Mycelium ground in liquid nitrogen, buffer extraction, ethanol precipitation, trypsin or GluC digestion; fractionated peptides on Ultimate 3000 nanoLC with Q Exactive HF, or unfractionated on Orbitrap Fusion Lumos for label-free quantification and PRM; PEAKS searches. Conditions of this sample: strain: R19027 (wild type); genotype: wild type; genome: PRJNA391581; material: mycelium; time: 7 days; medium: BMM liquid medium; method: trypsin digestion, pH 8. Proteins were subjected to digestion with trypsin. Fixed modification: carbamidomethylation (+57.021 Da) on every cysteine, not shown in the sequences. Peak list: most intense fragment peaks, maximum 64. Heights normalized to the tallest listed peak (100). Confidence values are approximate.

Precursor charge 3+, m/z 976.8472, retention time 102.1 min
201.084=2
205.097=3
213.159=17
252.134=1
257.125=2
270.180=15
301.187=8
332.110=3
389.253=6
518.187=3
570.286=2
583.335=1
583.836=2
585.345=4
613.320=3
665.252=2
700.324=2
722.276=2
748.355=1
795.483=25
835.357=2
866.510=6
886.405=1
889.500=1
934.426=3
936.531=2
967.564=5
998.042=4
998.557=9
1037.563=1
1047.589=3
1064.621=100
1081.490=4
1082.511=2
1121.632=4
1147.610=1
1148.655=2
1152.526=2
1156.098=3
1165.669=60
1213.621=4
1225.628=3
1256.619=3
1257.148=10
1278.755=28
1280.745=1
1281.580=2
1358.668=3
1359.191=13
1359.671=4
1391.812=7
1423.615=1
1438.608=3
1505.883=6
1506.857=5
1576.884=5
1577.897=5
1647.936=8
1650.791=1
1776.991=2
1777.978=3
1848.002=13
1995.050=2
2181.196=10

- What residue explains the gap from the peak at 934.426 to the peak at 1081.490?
  The two peaks differ by 147.064; this matches phenylalanine (F), residue mass 147.068.

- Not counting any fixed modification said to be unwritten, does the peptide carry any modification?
  No, nothing to report.

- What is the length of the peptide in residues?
  27 residues in total.

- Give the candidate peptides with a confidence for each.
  {"VLGFSDEWFAEAANLITPTAPIRQPGK": "almost certain, 99%"}

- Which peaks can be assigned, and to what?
  1064.621 (y10) | 1165.669 (y11) | 1278.755 (y12) | 795.483 (y7) | 213.159 (b2) | 270.180 (b3) | 1848.002 (y18) | 2181.196 (y20) | 1647.936 (y16) | 301.187 (y3) | 1391.812 (y13) | 1505.883 (y14) | 866.510 (y8) | 967.564 (y9) | 585.345 (y5) | 1081.490 (b9) | 998.042 (y19^2) | 934.426 (b8) | 1047.589 (y10-NH3) | 1358.668 (y25^2) | 518.187 (internal-SDEW) | 205.097 (internal-GF) | 332.110 (internal-SDE) | 201.084 (internal-AE) | 1281.580 (b11) | 1152.526 (b10) | 257.125 (internal-AAN) | 1776.991 (y17) | 1148.655 (y11-NH3) | 583.335 (y11^2) | 748.355 (b7) | 1650.791 (b15)

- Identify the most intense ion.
  That peak, m/z 1064.621, is y10: the last 10 residues (PTAPIRQPGK), charge 1+.